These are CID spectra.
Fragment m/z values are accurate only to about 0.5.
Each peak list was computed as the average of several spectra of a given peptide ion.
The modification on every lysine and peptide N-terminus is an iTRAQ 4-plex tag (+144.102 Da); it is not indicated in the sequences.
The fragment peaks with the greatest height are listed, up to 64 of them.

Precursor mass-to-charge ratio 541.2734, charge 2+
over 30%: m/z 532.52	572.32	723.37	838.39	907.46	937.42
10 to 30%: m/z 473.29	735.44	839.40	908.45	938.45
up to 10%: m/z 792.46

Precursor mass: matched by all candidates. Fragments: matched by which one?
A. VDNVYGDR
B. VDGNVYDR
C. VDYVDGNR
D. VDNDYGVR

A
Totals of matched b and y ions: 7 for A, 4 for B, 3 for C and 4 for D.

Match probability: 99%
Identified fragments: 473.29 b3 | 532.52 prec-H2O++ | 572.32 b4 | 723.37 y6 | 735.44 b5 | 792.46 b6 | 838.39 y7 | 839.40 y7 iso1 | 907.46 b7 | 908.45 b7 iso1